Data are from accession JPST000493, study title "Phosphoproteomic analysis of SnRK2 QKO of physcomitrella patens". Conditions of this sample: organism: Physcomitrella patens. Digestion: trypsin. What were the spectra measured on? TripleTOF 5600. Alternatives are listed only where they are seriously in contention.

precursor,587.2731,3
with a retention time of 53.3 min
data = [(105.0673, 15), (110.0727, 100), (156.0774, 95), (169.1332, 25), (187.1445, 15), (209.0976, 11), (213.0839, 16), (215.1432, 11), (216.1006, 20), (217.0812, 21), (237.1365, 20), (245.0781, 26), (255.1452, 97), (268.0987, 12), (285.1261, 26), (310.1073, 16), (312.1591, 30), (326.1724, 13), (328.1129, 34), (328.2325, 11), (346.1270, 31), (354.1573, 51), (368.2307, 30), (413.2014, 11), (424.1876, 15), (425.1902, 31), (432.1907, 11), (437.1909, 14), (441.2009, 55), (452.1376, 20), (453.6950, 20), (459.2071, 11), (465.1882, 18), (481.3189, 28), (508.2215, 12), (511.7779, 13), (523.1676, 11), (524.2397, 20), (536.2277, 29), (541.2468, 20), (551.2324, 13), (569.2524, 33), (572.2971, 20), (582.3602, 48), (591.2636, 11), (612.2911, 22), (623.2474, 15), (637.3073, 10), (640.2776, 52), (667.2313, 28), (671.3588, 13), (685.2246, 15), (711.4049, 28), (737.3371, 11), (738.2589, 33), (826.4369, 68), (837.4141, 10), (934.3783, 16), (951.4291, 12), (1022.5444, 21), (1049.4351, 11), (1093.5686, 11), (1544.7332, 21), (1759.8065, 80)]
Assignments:
y1 +H	156.0774
y2 +V	255.1452
y3 +I	368.2307
y4 +L	481.3189
y5 +T	582.3602
y6 +E	711.4049
y7 +D	826.4369
y9 +PV	1022.5444
y9²⁺	511.7779
y10 +A	1093.5686
y13 +S(+79.97)FH	1544.7332
b2 +SQ	216.1006
b5 +S(+79.97)FH	667.2313
b6 +A	738.2589
b8 +PV	934.3783
y2-H2O	237.1365
b4-H3PO4	432.1907
b5-H3PO4	569.2524
b5-H3PO4²⁺	285.1261
b6-H3PO4	640.2776
b7-H3PO4	737.3371
b9-H3PO4	951.4291
b11-H3PO4²⁺	591.2636
precursor	1759.8065
internal DE-CO	217.0812
internal DE	245.0781
internal DET-H2O	328.1129
internal DET	346.1270
internal PVDE	441.2009
internal DETL	459.2071
internal S(+79.97)FHA	523.1676
H immonium	110.0727
Peptide: SQS(+79.97)FHAPVDETLIVH - likely or S(+79.97)QSFHAPVDETLIVH - unlikely
Measured neutral mass: 1758.797 Da